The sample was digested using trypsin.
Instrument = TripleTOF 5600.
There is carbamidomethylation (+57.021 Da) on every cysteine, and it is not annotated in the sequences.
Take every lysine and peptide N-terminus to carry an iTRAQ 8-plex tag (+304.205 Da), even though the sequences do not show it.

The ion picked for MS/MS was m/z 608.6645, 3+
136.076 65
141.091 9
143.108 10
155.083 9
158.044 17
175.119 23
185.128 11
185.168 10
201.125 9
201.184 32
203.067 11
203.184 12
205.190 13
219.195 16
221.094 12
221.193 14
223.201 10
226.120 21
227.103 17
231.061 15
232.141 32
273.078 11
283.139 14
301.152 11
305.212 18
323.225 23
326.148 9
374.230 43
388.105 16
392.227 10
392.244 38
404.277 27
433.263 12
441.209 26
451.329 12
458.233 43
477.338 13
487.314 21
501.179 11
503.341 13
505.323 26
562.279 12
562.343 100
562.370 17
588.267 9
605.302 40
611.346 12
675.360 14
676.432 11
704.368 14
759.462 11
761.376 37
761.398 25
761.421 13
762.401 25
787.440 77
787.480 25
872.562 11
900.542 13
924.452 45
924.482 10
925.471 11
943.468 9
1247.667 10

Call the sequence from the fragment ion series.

Precursor: m/z 608.6645; charge: 3+; neutral mass: 1822.972 Da.

From a start of water plus a proton (19.018), the y ions read from the C-terminal end:
y1 175.119: +156.101 = R
y2 232.141: +57.022 = G
y4 458.233: +226.092 = a mass that would fit E + P
y5 605.302: +147.069 = F
y6 704.368: +99.066 = V
y7 761.398: +57.030 = G
y8 924.452: +163.054 = Y
Intact peptide (MH+) less the final y ion: 899.53 = an unread stretch

b series, N-terminal end first, starting from the mass of a proton (1.007):
b1 392.244: +391.237 = S with the terminal +304.21
b2 505.323: +113.079 = L/I
b3 562.343: +57.020 = G
b 900.542: +338.199 = an unread stretch

Reading, N- to C-terminus: SLG{338.199}YGVF{226.092}GR (unresolved stretches are given as masses). Any L could be I.

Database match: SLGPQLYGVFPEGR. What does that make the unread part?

- PQL: calculated 338.195, observed 338.199
- PE: calculated 226.095, observed 226.092
Its calculated mass is 1822.988 Da, and the precursor gives 1822.972.

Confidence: firm, 99%
Matched peaks: 175.12: y1 | 232.14: y2 | 458.23: y4 | 605.30: y5 | 704.37: y6 | 761.40: y7 | 924.45: y8 | 392.24: b1 | 505.32: b2 | 562.34: b3 | 900.54: b6 | 441.21: y4-NH3 | 588.27: y5-NH3 | 487.31: b2-H2O | 477.34: a2 | 226.12: PQ internal | 227.10: PE internal | 283.14: GPQ internal | 136.08: imm(Y) | 305.21: intact tag